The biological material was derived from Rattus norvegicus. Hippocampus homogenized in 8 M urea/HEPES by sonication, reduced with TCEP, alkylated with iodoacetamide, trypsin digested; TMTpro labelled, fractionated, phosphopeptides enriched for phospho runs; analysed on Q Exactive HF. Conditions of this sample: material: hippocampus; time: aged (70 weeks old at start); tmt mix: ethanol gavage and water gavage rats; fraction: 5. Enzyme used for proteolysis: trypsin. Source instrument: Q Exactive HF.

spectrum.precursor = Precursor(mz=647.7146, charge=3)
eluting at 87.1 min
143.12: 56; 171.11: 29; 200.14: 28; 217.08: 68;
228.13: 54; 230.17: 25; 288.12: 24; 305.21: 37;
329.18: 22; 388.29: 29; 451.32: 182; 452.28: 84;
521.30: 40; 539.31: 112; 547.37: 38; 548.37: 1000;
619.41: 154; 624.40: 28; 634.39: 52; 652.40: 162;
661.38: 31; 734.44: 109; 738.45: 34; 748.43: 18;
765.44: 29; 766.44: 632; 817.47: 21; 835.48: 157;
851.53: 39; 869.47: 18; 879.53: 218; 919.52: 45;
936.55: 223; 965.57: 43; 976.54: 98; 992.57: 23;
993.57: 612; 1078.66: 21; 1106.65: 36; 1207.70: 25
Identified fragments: int(LG-CO) = 143.12, int(LG) = 171.11, int(LN-CO) = 200.14, int(TD) = 217.08, int(LN) = 228.13, int(TDA) = 288.12, cleaved tag = 305.21, int(GGIT) = 329.18, y1+ = 451.32, b1+ = 452.28, b2-H2O+ = 521.30, b2+ = 539.31, y2+ = 548.37, y3+ = 619.41, a3+ = 624.40, b3-H2O+ = 634.39, b3+ = 652.40, y4+ = 734.44, a4+ = 738.45, b4-H2O+ = 748.43, b4+ = 766.44, y5-H2O+ = 817.47, y5+ = 835.48, a5+ = 851.53, b5+ = 879.53, b6-NH3+ = 919.52, b6+ = 936.55, a7+ = 965.57, b7-NH3+ = 976.54, b7+ = 993.57, a8+ = 1078.66, b8+ = 1106.65, b9+ = 1207.70
Candidate: (+304.21)-FSLNLGGITDAPK(+304.21)
Est. probability: 99%
Chemical formula: C76[13C]14H147N17[15N]4O25; Theoretical neutral mass: 1940.1228 Da; Mass error: -0.4 ppm; Explained intensity: 96%; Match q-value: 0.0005; Protein's organism: Rattus norvegicus